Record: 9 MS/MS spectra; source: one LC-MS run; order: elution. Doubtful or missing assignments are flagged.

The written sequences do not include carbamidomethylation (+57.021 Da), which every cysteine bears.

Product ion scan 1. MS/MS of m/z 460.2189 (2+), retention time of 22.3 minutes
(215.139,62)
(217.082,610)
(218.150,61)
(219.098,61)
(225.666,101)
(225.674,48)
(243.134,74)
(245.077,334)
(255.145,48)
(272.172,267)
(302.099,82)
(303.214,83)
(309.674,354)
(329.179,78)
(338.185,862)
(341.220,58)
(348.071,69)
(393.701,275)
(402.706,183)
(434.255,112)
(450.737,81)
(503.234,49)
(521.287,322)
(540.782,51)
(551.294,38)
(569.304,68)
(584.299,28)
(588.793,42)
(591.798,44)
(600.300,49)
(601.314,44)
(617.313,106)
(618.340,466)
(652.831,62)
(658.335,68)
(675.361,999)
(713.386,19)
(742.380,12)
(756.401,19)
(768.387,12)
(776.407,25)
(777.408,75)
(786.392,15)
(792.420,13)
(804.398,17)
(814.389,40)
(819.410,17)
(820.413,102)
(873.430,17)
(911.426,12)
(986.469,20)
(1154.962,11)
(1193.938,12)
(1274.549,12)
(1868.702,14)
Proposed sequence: DEGPSMKR
Posterior probability: 99%
Also possible: none
Formula: C36H62N12O14S | Intensity explained: 72% | Observed mass: 918.423 Da | Specificity: one end was not made by the enzyme
Interpreted peaks:
217.082 → a(2)
245.077 → b(2)
302.099 → b(3)
303.214 → y(2)
309.674 → y(5)²⁺
329.179 → y(6)-H2O²⁺
338.185 → y(6)²⁺
393.701 → y(7)-H2O²⁺
402.706 → y(7)²⁺
434.255 → y(3)
521.287 → y(4)
601.314 → y(5)-NH3
618.340 → y(5)
658.335 → y(6)-NH3
675.361 → y(6)
786.392 → y(7)-H2O
804.398 → y(7)

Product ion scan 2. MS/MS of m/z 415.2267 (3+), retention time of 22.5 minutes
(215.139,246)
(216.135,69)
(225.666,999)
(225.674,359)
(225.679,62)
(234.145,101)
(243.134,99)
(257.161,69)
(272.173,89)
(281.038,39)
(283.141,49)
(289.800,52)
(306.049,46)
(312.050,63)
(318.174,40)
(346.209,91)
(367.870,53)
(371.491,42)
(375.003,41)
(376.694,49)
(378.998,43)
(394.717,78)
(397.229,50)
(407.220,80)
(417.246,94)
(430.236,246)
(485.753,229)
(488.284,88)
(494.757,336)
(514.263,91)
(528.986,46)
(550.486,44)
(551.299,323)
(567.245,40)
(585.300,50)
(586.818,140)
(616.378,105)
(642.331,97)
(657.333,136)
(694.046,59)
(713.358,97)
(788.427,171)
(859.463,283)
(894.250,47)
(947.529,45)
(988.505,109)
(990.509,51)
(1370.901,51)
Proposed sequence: AAIEAGDKAAAQK
Posterior probability: 99%
Also possible: none
Formula: C52H90N16O19 | Intensity explained: 41% | Observed mass: 1242.658 Da | Specificity: one end was not made by the enzyme
Interpreted peaks:
257.161 → y(2)-H2O
346.209 → y(3)
367.870 → y(11)³⁺
394.717 → y(8)²⁺
417.246 → y(4)
430.236 → y(9)²⁺
485.753 → y(10)-H2O²⁺
488.284 → y(5)
494.757 → y(10)²⁺
551.299 → y(11)²⁺
586.818 → y(12)²⁺
616.378 → y(6)
788.427 → y(8)
859.463 → y(9)
988.505 → y(10)

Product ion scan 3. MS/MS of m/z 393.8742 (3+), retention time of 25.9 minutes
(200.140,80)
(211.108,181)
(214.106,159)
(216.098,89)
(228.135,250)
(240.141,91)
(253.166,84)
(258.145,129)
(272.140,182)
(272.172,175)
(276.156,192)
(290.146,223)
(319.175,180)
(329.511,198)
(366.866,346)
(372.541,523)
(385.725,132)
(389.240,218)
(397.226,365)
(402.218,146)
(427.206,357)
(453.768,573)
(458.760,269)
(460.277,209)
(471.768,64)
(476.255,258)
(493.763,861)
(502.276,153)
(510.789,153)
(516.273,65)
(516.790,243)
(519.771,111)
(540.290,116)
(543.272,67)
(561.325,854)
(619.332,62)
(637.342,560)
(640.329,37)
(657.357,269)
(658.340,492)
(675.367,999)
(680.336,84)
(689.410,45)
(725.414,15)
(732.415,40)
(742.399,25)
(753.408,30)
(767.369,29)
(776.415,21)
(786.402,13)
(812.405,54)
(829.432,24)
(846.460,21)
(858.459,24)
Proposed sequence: [Formyl]-MNIRPLHDR
Posterior probability: 90%
Also possible: none
Formula: C49H82N18O14S | Intensity explained: 29% | Observed mass: 1178.601 Da
Interpreted peaks:
214.106 → y(3)²⁺
272.140 → b(4)²⁺
290.146 → y(2)
319.175 → y(5)²⁺
397.226 → y(6)²⁺
427.206 → y(3)
453.768 → y(7)²⁺
502.276 → y(8)-NH3²⁺
510.789 → y(8)²⁺
540.290 → y(4)
543.272 → b(4)
619.332 → y(5)-H2O
637.342 → y(5)
640.329 → b(5)
725.414 → a(6)
753.408 → b(6)
776.415 → y(6)-NH3

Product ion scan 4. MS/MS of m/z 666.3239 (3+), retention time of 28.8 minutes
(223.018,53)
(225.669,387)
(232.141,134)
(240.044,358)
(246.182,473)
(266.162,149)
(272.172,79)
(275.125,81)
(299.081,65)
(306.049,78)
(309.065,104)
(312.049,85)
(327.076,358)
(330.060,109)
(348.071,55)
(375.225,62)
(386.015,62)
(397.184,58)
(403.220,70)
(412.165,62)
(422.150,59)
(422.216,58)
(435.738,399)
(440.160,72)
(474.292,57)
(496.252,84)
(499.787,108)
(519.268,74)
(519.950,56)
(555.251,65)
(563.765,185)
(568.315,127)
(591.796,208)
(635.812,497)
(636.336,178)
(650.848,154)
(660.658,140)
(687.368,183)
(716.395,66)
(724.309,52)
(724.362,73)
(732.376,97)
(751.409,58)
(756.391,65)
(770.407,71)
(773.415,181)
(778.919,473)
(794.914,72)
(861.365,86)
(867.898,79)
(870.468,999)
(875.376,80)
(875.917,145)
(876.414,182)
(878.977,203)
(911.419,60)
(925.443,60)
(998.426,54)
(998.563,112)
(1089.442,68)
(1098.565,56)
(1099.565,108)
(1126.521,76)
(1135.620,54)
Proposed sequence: unassigned
Observed mass: 1995.950 Da

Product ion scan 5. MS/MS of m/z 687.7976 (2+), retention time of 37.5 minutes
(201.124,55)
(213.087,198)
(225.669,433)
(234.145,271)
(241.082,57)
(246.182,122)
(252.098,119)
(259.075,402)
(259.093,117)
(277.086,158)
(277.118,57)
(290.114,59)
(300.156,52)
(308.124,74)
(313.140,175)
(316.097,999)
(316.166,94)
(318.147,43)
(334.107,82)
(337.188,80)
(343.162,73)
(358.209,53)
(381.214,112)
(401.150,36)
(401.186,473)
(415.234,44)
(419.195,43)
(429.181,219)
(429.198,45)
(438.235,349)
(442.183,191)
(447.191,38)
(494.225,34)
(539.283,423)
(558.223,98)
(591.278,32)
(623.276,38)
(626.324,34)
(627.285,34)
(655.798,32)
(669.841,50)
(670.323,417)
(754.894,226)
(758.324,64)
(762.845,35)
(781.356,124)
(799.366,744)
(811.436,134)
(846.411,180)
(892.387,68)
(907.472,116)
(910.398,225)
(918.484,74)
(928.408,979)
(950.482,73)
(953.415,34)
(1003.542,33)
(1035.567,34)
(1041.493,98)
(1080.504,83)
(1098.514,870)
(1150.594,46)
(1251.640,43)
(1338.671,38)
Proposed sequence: EM[Oxidation]GLQ[Deamidated]EMTGFSK
Posterior probability: 99%
Also possible: none
Formula: C57H91N13O22S2 | Intensity explained: 68% | Observed mass: 1373.581 Da
Interpreted peaks:
213.087 → b(2)-CH4SO
234.145 → y(2)
241.082 → internal Q[Deamidated]E-H2O
259.075 → b(2)-H2O
259.093 → internal Q[Deamidated]E
277.086 → b(2)
300.156 → internal GLQ[Deamidated]
316.097 → b(3)-H2O
318.147 → internal M[Oxidation]GL
334.107 → b(3)
381.214 → y(3)
419.195 → a(4)
429.181 → b(4)-H2O
429.198 → internal GLQ[Deamidated]E
438.235 → y(4)
447.191 → b(4)
539.283 → y(5)
558.223 → b(5)-H2O
591.278 → y(11)-CH4SO²⁺
623.276 → y(11)²⁺
655.798 → prec-CH4SO²⁺
670.323 → y(6)
781.356 → y(7)-H2O
799.366 → y(7)
910.398 → y(8)-H2O
928.408 → y(8)
1041.493 → y(9)
1080.504 → y(10)-H2O
1098.514 → y(10)

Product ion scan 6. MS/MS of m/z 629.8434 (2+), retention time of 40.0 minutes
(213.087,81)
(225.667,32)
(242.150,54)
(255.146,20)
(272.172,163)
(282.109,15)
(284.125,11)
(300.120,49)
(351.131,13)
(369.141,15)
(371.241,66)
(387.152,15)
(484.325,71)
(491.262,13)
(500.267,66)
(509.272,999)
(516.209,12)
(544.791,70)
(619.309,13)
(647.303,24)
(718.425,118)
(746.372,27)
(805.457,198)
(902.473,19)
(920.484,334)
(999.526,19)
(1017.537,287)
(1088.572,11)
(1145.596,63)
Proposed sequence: IGAPAAVQIQYQ
Posterior probability: 90%
Also possible: none
Formula: C57H91N15O17 | Intensity explained: 26% | Observed mass: 1257.672 Da | Specificity: one end was not made by the enzyme
Interpreted peaks:
242.150 → b(3)
920.484 → y(8)
1017.537 → y(9)
1088.572 → y(10)
1145.596 → y(11)

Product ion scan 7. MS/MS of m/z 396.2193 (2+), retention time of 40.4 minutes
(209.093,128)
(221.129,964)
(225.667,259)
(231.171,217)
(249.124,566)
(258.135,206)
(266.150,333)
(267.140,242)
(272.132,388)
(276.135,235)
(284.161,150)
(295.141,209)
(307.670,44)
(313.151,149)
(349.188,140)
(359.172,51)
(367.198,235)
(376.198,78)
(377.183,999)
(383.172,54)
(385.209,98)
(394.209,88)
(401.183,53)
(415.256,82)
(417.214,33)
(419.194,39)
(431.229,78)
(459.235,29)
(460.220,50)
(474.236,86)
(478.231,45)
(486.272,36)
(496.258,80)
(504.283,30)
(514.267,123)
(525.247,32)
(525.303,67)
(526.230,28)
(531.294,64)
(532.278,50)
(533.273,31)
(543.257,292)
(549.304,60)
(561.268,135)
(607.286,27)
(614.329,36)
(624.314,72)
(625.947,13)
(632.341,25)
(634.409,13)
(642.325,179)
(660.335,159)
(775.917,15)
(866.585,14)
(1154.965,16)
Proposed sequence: TFQPSVL
Posterior probability: 95%
Also possible: none
Formula: C37H58N8O11 | Intensity explained: 65% | Observed mass: 790.424 Da | Specificity: one end was not made by the enzyme
Interpreted peaks:
221.129 → a(2)
231.171 → y(2)
249.124 → b(2)
266.150 → internal PSV-H2O
276.135 → internal FQ
284.161 → internal PSV
295.141 → internal QPS-H2O
313.151 → internal QPS
349.188 → a(3)
359.172 → b(3)-H2O
377.183 → b(3)
415.256 → y(4)
460.220 → internal FQPS
474.236 → b(4)
525.303 → y(5)-H2O
533.273 → a(5)
543.257 → b(5)-H2O
561.268 → b(5)
632.341 → a(6)
642.325 → b(6)-H2O
660.335 → b(6)

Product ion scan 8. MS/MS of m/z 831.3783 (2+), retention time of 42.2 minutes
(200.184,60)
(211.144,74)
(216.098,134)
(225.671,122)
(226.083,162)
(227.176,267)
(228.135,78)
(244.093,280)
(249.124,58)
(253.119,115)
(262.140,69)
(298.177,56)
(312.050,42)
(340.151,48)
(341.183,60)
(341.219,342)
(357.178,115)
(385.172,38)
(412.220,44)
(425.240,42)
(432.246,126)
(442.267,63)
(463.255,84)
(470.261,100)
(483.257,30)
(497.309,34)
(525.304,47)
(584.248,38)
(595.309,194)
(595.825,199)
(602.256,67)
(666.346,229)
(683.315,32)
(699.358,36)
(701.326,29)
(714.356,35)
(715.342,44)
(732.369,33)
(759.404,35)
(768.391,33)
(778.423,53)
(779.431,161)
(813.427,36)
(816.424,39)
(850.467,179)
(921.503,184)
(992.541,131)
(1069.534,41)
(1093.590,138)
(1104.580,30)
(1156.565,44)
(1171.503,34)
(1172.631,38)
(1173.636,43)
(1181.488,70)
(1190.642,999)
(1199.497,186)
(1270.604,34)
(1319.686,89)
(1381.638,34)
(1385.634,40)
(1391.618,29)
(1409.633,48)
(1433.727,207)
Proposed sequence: EFDNSYTRGEPLSF
Posterior probability: 90%
Also possible: none
Formula: C74H104N18O26 | Intensity explained: 12% | Observed mass: 1660.742 Da | Specificity: one end was not made by the enzyme
Interpreted peaks:
249.124 → a(2)
253.119 → y(2)
463.255 → y(4)
1069.534 → y(9)
1156.565 → y(10)
1171.503 → a(10)
1181.488 → b(10)-H2O
1199.497 → b(10)
1270.604 → y(11)
1381.638 → a(12)
1385.634 → y(12)
1391.618 → b(12)-H2O
1409.633 → b(12)

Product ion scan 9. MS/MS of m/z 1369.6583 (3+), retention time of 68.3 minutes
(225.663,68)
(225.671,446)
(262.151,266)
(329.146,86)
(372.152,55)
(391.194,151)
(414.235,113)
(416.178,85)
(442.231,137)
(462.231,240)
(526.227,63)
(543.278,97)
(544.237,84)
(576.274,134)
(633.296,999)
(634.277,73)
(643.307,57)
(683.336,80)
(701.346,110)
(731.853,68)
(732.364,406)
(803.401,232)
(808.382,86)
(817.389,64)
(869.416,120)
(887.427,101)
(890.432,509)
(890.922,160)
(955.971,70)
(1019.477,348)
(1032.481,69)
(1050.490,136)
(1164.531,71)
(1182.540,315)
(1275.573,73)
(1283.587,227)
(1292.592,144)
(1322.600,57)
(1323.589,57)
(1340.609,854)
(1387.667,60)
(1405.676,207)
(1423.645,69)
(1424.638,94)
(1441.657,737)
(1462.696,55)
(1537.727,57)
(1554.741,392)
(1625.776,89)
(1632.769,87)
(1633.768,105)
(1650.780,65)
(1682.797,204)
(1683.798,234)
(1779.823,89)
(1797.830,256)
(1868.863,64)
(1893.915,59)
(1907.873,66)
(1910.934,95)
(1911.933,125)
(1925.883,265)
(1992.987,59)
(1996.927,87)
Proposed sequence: no reliable match
Observed mass: 4105.953 Da

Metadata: The proteins had been digested by trypsin. Instrument: Orbitrap Exploris 480, HCD.